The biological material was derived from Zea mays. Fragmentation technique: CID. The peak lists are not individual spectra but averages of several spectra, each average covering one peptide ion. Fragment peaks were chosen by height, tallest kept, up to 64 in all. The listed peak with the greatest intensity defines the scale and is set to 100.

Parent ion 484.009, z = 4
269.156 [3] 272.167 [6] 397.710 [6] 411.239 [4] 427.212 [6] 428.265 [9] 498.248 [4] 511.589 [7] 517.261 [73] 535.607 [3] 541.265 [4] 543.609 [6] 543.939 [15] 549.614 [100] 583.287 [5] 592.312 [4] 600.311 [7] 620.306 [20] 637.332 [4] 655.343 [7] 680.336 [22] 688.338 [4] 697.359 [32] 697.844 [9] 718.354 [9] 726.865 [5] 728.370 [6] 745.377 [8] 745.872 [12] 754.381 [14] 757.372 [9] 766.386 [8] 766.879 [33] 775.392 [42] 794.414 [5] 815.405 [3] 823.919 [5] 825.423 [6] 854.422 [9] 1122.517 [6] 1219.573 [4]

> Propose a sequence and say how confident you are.
SAKPPGRPFGSGPPGDRPR [99%]

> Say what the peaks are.
- y16^3, 549.614
- y15^3, 517.261
- y15^2, 775.392
- y15-17^2, 766.879
- y6, 697.359
- y6-17, 680.336
- y12^2, 620.306
- y3, 428.265
- y14-17^2, 718.354
- y15-18^2, 766.386
- y5, 600.311
- y7^2, 397.710
- y2, 272.167
- y14^2, 726.865
- y16^2, 823.919
- y7, 794.414
- y5-17, 583.287
- y17^3, 592.312
- y10^2, 498.248
- y3-17, 411.239
- y16-17^2, 815.405
- b3-18, 269.156

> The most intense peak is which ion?
m/z 549.614 represents y16^3, namely the last 16 residues (PPGRPFGSGPPGDRPR), charge 3+.

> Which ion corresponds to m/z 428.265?
The peak at m/z 428.265 comes from y3, that is, the last 3 residues (RPR), charge 1+.